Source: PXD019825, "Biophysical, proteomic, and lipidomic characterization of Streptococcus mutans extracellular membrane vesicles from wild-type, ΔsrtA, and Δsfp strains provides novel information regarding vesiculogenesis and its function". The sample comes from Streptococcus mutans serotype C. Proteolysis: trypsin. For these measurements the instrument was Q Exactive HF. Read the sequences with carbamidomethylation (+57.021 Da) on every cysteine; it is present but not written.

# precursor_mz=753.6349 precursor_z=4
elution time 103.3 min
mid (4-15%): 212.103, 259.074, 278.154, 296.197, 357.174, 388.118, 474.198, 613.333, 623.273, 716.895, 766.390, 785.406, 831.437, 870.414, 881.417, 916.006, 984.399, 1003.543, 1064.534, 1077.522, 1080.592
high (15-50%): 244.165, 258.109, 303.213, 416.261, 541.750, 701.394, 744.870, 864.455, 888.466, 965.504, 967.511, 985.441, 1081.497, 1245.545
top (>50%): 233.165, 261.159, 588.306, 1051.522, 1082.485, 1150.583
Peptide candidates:
1. KQIENFQPNFDVTETGVVTYIGDGIAR: 90%
Mods: none; Molecular formula: C134H207N35O44; Precursor mass error: +2.3 ppm; Explained intensity: 29%; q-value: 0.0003; Species: Streptococcus mutans; Measured neutral mass: 3010.510 Da
Peaks accounted for:
* 588.306 = y6
* 701.394 = y7
* 965.504 = y9
* 416.261 = y4
* 888.466 = b7
* 967.511 = b8-H2O
* 864.455 = y8
* 357.174 = internal IEN
* 474.198 = internal PNFD
* 613.333 = b5